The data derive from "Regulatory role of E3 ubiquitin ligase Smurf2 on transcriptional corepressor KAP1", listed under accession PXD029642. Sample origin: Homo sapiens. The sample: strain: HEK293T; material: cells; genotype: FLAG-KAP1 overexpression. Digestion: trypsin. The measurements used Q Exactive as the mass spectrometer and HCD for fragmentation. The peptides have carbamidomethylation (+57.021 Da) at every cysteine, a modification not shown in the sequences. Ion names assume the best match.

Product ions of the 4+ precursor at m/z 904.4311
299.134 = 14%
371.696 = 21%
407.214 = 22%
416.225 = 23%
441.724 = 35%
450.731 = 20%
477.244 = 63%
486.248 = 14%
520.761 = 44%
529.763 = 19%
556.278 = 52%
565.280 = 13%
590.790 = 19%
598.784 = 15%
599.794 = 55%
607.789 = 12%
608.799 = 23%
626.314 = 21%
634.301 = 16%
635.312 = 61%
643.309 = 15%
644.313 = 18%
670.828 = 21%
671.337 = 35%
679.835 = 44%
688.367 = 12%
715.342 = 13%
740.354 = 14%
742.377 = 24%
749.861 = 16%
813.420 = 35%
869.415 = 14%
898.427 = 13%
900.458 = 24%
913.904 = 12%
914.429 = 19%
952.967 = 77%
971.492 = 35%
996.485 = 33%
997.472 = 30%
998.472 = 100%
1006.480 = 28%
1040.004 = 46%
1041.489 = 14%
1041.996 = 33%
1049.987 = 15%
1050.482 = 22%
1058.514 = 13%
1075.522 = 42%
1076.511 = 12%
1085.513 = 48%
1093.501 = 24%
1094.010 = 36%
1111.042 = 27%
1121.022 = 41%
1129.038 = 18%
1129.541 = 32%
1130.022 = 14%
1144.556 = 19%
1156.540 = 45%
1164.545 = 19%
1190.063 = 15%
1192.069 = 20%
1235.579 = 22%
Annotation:
| m/z | ion |
|---|---|
| 914.429 | y17²⁺ |
| 1006.480 | y19²⁺ +P(ox)A |
| 1049.987 | y20²⁺ +S |
| 1093.501 | y21²⁺ +S |
| 1129.038 | y22²⁺ +A |
| 1164.545 | y23²⁺ +A |
| 416.225 | b4 |
| 671.337 | b7 +PSA |
| 742.377 | b8 +A |
| 371.696 | b8²⁺ |
| 813.420 | b9 +A |
| 407.214 | b9²⁺ |
| 900.458 | b10 +S |
| 450.731 | b10²⁺ |
| 971.492 | b11 +A |
| 486.248 | b11²⁺ |
| 1058.514 | b12 +S |
| 529.763 | b12²⁺ |
| 1129.541 | b13 +A |
| 565.280 | b13²⁺ |
| 608.799 | b14²⁺ +S |
| 644.313 | b15²⁺ +A |
| 679.835 | b16²⁺ +A |
| 715.342 | b17²⁺ +A |
| 997.472 | y19-H2O²⁺ |
| 441.724 | b10-H2O²⁺ |
| 477.244 | b11-H2O²⁺ |
| 1041.489 | b12-NH3 |
| 520.761 | b12-H2O²⁺ |
| 556.278 | b13-H2O²⁺ |
| 599.794 | b14-H2O²⁺ |
| 635.312 | b15-H2O²⁺ |
| 670.828 | b16-H2O²⁺ |
| 749.861 | b18-H2O²⁺ |
| 299.134 | internal P(ox)AGG |
| 1050.482 | y20²⁺ isotope |
| 1094.010 | y21²⁺ isotope |
Likeliest peptide: RSTAPSAAASASASAAASSP(ox)AGGGAEALELLEHCGVCR, probability 0.25; alternatively RSTAPSAAASASASAAASSPAGGGAEALELLEH(ox)CGVCR, probability 0.10
Same sequence; the site is what is uncertain.
Measured neutral mass: 3613.695 Da